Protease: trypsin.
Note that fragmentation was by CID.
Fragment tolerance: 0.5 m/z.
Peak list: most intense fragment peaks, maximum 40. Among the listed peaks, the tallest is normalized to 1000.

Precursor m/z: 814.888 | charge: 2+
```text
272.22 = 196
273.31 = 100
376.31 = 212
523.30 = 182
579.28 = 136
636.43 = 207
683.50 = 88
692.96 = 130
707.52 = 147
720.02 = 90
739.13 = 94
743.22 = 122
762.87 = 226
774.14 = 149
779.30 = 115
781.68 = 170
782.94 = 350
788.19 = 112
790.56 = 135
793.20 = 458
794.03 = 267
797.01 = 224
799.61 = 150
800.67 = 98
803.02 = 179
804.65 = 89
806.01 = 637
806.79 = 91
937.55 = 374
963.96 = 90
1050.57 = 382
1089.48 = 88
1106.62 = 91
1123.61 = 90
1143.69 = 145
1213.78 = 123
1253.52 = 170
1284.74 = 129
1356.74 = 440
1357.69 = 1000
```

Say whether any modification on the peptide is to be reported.
Yes, this peptide carries oxidation on M11 and a TMT 6/10/11-plex tag on K12.

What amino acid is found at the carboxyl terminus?
Lysine (K).

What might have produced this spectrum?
{"DEGNYLDDALM[+15.9949]K[+229.1629]": "99%"}

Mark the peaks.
[(376.31, "y(1)"), (523.30, "y(2)"), (636.43, "y(3)"), (707.52, "y(4)"), (937.55, "y(6)"), (1050.57, "y(7)"), (1213.78, "y(8)"), (692.96, "y(10)^2+"), (579.28, "b(5)"), (1106.62, "b(10)"), (1253.52, "b(11)"), (1089.48, "b(10)-17"), (779.30, "a(7)"), (806.01, "prec-18^2+")]

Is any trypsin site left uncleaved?
Count: 0.

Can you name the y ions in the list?
y1, y2, y3, y4, y6, y7, y8 and y10.

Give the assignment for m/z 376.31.
m/z 376.31 represents y(1), namely the last residue (K), charge 1+.

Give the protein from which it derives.
Annexin A4 (Anxa4, P97429), residues 161 to 172.